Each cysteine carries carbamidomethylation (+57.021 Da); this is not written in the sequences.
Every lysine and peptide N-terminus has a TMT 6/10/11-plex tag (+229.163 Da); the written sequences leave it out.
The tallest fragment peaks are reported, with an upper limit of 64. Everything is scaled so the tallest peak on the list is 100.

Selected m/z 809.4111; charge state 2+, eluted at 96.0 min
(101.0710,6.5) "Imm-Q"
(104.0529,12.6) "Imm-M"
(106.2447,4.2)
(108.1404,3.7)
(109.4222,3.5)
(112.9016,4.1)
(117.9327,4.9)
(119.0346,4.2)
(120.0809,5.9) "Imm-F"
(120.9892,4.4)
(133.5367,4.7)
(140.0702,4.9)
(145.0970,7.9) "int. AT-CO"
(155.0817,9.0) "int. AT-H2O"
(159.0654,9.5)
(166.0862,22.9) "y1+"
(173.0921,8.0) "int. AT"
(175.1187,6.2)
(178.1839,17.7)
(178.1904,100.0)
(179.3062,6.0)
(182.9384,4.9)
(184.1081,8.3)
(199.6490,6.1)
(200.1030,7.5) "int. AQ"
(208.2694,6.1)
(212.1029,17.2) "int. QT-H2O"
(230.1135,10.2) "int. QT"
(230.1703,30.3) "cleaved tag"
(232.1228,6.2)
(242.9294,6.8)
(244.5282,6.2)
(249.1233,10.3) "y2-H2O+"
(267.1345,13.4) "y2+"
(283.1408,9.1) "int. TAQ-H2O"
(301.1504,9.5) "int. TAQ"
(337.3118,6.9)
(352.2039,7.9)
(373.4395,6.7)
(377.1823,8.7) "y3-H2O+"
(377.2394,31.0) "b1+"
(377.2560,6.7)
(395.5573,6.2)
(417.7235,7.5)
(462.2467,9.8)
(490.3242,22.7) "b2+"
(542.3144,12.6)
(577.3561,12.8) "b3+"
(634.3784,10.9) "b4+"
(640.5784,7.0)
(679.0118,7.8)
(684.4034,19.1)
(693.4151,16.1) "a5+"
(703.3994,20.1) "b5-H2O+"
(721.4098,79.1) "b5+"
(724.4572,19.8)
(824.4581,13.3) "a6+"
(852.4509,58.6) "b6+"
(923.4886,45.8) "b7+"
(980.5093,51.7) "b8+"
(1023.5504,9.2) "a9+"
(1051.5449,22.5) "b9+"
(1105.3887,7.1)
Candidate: FISGSMAGATAQTF (prob. 0.99)
Mods: only the fixed ones | Mass error: +0.3 ppm | Share of listed intensity explained: 63% | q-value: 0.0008 | Protein's organism: Homo sapiens | Measured neutral mass: 1616.808 Da

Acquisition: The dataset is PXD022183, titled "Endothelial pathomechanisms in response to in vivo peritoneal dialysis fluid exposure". The biological source of the sample is Homo sapiens. Protease used: trypsin. Spectra were acquired by HCD fragmentation; the instrument was Q Exactive.